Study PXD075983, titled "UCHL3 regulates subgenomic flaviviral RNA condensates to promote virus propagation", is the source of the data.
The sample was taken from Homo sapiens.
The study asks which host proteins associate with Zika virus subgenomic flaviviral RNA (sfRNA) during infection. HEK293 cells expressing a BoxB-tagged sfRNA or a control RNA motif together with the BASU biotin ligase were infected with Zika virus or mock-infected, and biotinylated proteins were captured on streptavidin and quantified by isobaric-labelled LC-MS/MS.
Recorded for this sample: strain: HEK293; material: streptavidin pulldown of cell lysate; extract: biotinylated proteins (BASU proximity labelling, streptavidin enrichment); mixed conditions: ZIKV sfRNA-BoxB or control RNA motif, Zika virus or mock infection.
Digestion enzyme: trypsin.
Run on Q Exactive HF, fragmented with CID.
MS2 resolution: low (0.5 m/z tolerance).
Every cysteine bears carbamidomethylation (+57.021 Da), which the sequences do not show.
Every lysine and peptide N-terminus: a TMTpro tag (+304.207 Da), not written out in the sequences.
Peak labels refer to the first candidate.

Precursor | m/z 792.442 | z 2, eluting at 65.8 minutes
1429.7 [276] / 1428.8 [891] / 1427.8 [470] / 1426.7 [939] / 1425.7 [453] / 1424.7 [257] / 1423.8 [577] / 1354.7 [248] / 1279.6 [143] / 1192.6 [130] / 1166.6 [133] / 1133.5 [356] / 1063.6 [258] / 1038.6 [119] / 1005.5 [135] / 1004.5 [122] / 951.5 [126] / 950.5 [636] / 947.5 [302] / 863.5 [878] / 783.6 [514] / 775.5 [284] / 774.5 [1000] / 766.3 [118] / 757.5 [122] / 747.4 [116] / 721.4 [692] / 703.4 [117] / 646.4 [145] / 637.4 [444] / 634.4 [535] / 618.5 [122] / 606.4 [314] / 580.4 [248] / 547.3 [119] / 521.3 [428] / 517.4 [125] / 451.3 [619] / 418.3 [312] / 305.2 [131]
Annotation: 451.3 = y1 +K, 580.4 = y2 +E, 637.4 = y3 +G, 766.3 = y4 +E, 863.5 = y5 +P, 950.5 = y6 +S, 1063.6 = y7 +I, 1192.6 = y8 +E, 521.3 = b2 +SE, 634.4 = b3 +I, 721.4 = b4 +S, 947.5 = b6 +PE, 1004.5 = b7 +G, 1133.5 = b8 +E, 703.4 = b4-H2O, 606.4 = a3, 783.6 = precursor-H2O++, 951.5 = y6 M+1
Top hit: SEISPEGEK [very high, 99%]
Modified residues: only the fixed ones | Elemental formula: C56[13C]14H116N12[15N]4O24 | Theoretical neutral mass: 1582.8699 Da | Intensity explained: 49% | Bond coverage: 8 of 8 | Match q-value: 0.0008 | Source protein: Serine/threonine-protein kinase Nek1 (NEK1, Q96PY6) | Neutral mass: 1582.869 Da